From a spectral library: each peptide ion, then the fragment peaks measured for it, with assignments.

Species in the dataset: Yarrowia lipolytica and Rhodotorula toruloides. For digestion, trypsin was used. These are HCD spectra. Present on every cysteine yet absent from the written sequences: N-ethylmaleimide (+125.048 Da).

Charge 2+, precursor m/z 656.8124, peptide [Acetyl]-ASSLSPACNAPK
110.071 | 3
114.054 | 2 = b1
120.080 | 4
129.101 | 3 = y1-H2O
136.074 | 6
141.102 | 2
147.111 | 3 = y1
159.091 | 2
175.117 | 4
178.324 | 6
183.075 | 4 = b2-H2O
199.179 | 9
200.102 | 5
201.086 | 5 = b2
201.121 | 5 = internal-SL
204.133 | 3
227.174 | 6
242.115 | 2
244.164 | 6 = y2
252.097 | 26
256.163 | 2
270.107 | 37 = b3-H2O
270.141 | 4 = internal-SSL-H2O
288.117 | 11 = b3
288.153 | 3 = internal-SSL
346.003 | 2
355.197 | 4
375.185 | 3 = internal-SSLS
383.191 | 28 = b4-H2O
388.227 | 2
396.081 | 2
401.202 | 13 = b4
413.200 | 8 = y7++
429.244 | 3 = y4
456.715 | 8 = y8++
488.233 | 11 = b5
504.245 | 2
582.234 | 8 = internal-PACNA
591.282 | 3 = y11-H2O++
607.295 | 3
631.784 | 3
647.340 | 3
647.804 | 7 = parent-H2O++
651.251 | 2
669.267 | 5
680.337 | 3
698.781 | 2
712.827 | 2
713.327 | 3
728.331 | 5 = y6
748.375 | 4
763.842 | 5
802.435 | 3
820.865 | 3
821.357 | 6
825.390 | 94 = y7
825.532 | 2
862.381 | 3
870.892 | 14
912.209 | 3
912.422 | 100 = y8
979.478 | 2
1025.505 | 15 = y9
1112.545 | 3 = y10
Estimated probability: 99%

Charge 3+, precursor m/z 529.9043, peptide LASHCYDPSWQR
110.070 | 13 = imm. H
120.080 | 8
129.101 | 7
136.075 | 10 = imm. Y
147.112 | 5
157.132 | 10 = a2
159.091 | 7 = imm. W
159.112 | 19
173.127 | 8
175.118 | 9 = y1
178.321 | 8
185.091 | 6
185.128 | 5 = b2
185.164 | 42
198.122 | 6
212.138 | 6
213.158 | 18
225.096 | 6
226.118 | 20
251.149 | 5
303.176 | 8 = y2
337.173 | 28 = y5++
400.709 | 9
414.701 | 7
415.203 | 11
423.210 | 80
423.712 | 100
449.717 | 6
451.717 | 26
458.187 | 13 = b7++
473.238 | 6
489.257 | 23 = y3
575.312 | 6
576.288 | 27 = y4
620.306 | 18
637.275 | 6 = b5
641.379 | 6
644.207 | 7
655.333 | 7 = y5-H2O
658.780 | 7 = y9++
673.342 | 66 = y5
676.362 | 9
687.310 | 6
693.817 | 27
700.376 | 11
700.876 | 16
702.297 | 10 = y10++
731.246 | 18
737.811 | 13 = y11++
748.359 | 7
749.363 | 7
771.397 | 7
772.404 | 21
774.466 | 8
781.381 | 6
782.394 | 7
788.369 | 5 = y6
789.444 | 10
802.285 | 19
808.508 | 9
845.418 | 44
846.420 | 50
915.368 | 33 = b7
1179.480 | 7 = y8
Estimated probability: 99%